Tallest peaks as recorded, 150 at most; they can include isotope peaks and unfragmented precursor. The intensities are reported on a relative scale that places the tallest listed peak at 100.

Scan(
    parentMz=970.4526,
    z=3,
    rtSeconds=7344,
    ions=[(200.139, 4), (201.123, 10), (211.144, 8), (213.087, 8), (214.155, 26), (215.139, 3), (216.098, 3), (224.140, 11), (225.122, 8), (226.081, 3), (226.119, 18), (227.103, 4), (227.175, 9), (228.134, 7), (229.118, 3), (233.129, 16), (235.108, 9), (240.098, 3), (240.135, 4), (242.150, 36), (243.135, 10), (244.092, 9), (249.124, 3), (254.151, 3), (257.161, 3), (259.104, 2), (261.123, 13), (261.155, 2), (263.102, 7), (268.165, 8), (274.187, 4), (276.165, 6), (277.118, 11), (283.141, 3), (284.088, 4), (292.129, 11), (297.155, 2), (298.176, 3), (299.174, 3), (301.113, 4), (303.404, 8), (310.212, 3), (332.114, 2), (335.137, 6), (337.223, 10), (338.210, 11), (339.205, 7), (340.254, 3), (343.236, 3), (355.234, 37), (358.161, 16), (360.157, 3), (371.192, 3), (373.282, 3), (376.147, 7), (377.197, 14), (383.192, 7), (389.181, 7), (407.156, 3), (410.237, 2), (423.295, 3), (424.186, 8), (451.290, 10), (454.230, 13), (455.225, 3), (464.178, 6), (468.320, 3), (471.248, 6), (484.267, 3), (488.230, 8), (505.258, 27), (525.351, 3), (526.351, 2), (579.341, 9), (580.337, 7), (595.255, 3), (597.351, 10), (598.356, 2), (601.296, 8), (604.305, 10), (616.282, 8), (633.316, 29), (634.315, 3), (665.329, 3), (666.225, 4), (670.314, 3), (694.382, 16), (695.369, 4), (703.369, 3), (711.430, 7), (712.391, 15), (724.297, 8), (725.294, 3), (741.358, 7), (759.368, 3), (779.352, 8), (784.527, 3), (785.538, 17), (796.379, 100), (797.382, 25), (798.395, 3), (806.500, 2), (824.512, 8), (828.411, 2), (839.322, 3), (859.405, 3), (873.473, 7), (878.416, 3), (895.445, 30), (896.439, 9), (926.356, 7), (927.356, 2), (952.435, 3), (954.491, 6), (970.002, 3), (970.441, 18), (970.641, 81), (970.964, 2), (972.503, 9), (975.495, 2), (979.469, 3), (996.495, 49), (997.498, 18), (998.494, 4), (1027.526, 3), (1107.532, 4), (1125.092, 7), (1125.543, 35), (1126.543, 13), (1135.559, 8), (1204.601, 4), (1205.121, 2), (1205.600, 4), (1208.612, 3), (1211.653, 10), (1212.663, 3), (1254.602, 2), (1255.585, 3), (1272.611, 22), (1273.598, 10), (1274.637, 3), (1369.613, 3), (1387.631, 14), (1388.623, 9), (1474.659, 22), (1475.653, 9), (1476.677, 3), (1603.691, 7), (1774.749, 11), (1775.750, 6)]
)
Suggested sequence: QLIIEDPYYGNESDFETVYQQCVR
P(correct): 99%
Mods: none
Chemical formula: C129H189N31O44S
Precursor error: +4.6 ppm
Share of listed intensity explained: 68%
Cleavages seen: 19 of 23
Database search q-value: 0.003
Order not shown by the fragments: Q1-L2, P7-Y8, G10-N11, V23-R24
Annotated peaks:
  274.187 y2
  377.197 y3
  505.258 y4
  633.316 y5
  796.379 y6
  895.445 y7
  996.495 y8
  1125.543 y9
  1272.611 y10
  1387.631 y11
  1474.659 y12
  1603.691 y13
  1774.749 y15
  242.150 b2
  355.234 b3
  468.320 b4
  597.351 b5
  712.391 b6
  972.503 b8
  1135.559 b9
  257.161 y2-NH3
  488.230 y4-NH3
  616.282 y5-NH3
  779.352 y6-NH3
  878.416 y7-NH3
  979.469 y8-NH3
  1107.532 y9-H2O
  1254.602 y10-H2O
  1255.585 y10-NH3
  1369.613 y11-H2O
  224.140 b2-H2O
  225.122 b2-NH3
  337.223 b3-H2O
  338.210 b3-NH3
  451.290 b4-NH3
  579.341 b5-H2O
  580.337 b5-NH3
  694.382 b6-H2O
  695.369 b6-NH3
  954.491 b8-H2O
  214.155 a2
  201.123 TV internal
  213.087 DP internal
  215.139 IE-CO internal
  216.098 NE-CO internal
  226.081 NE-H2O internal
  227.175 LI internal
  233.129 PY-CO internal
  235.108 DF-CO internal
  243.135 IE internal
  244.092 NE internal
  249.124 FE-CO internal
  261.123 PY internal
  263.102 DF internal
  277.118 FE internal
  292.129 YQ internal
  301.113 GNE internal
  335.137 YGN internal
  358.161 IED internal
  376.147 DPY internal
  424.186 PYY internal
  464.178 YGNE internal
  471.248 IIED internal
  595.255 PYYGN internal
  724.297 PYYGNE internal
  598.356 b5 M+1
  634.315 y5 M+1
  725.294 PYYGNE internal M+1
  797.382 y6 M+1
  997.498 y8 M+1
  998.494 y8 M+2
  1126.543 y9 M+1
  1388.623 y11 M+1
  1475.653 y12 M+1
  1775.750 y15 M+1

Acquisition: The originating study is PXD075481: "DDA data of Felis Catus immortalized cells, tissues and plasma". Sample origin: Felis catus. Enzyme: trypsin. Instrument: Q Exactive HF; fragmentation: HCD.